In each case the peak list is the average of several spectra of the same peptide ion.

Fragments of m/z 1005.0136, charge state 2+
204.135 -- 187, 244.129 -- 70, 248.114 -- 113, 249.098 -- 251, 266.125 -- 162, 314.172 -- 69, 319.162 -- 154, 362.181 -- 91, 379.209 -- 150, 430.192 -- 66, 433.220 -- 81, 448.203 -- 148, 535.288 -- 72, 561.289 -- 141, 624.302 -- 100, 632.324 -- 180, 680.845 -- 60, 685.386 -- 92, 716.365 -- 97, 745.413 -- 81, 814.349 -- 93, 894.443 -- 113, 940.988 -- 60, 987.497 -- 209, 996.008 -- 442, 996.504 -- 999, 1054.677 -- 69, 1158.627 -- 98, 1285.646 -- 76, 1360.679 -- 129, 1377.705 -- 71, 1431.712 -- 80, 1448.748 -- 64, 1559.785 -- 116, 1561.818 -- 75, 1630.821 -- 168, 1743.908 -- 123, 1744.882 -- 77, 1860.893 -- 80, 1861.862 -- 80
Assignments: y(2) (204.14); y(3) (319.16); y(4) (448.20); y(5) (561.29); y(6) (632.32); y(7) (745.41); y(10) (1158.63); y(12) (1360.68); y(12)^2 (680.85); y(14) (1559.79); y(15) (1630.82); y(16) (1743.91); y(17)^2 (940.99); b(2) (266.13); b(3) (379.21); b(12) (1377.71); b(13) (1448.75); b(14) (1561.82); y(4)-18 (430.19); b(2)-18 (248.11); b(2)-17 (249.10); b(3)-17 (362.18); b(4)-17 (433.22); b(11)-17^2 (624.30); b(13)-17 (1431.71); b(13)-17^2 (716.37); b(16)-18^2 (894.44); precursor-18^2 (996.01); precursor-17^2 (996.50); int. ALE (314.17)
Best hit: QHLAAQSDRWALALEDGK
Confidence: 0.99
Elemental formula: C87H137N27O28; Bond coverage: 12 of 17

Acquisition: The origin of the sample is Escherichia coli. Which fragmentation method? HCD.